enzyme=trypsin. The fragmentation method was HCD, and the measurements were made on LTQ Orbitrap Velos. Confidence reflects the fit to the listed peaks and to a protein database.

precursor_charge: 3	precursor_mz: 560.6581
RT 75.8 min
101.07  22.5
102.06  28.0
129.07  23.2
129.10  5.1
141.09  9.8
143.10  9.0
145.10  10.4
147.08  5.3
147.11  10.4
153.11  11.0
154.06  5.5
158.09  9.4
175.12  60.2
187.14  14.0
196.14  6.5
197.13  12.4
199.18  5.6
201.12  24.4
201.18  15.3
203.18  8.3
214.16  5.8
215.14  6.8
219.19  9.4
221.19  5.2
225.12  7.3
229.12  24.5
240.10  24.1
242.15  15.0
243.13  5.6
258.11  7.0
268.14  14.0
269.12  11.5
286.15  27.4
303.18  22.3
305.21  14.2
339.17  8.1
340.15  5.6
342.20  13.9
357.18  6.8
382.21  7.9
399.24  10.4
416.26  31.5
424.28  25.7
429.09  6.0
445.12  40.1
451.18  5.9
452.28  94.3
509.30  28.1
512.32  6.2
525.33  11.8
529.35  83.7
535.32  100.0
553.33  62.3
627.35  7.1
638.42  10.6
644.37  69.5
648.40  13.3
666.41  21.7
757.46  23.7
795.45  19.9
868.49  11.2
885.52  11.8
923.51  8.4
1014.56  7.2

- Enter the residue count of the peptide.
  11 residues in total.

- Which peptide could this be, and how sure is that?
  [+304.2054]-FTIEQIDLLQR
Estimated confidence: 99%

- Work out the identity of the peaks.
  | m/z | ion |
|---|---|
| 101.07 | Imm-Q |
| 102.06 | Imm-E |
| 158.09 | y1-17 |
| 175.12 | y1 |
| 187.14 | int. TI-28 |
| 197.13 | int. TI-18 |
| 201.12 | int. ID-28 |
| 214.16 | int. QI-28 |
| 215.14 | int. TI |
| 225.12 | int. IE-18 |
| 229.12 | int. ID |
| 240.10 | int. EQ-18 |
| 242.15 | int. QI |
| 243.13 | int. IE |
| 258.11 | int. EQ |
| 286.15 | y2-17 |
| 303.18 | y2 |
| 305.21 | intact tag |
| 342.20 | int. IDL |
| 357.18 | int. QID |
| 399.24 | y3-17 |
| 416.26 | y3 |
| 424.28 | a1 |
| 452.28 | b1 |
| 512.32 | y4-17 |
| 525.33 | a2 |
| 529.35 | y4 |
| 535.32 | b2-18 |
| 553.33 | b2 |
| 627.35 | y5-17 |
| 638.42 | a3 |
| 644.37 | y5 |
| 648.40 | b3-18 |
| 666.41 | b3 |
| 757.46 | y6 |
| 795.45 | b4 |
| 868.49 | y7-17 |
| 885.52 | y7 |
| 923.51 | b5 |
| 1014.56 | y8 |

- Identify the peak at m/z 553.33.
  Assignment for m/z 553.33: b2, i.e. the first 2 residues (FT), charge 1+.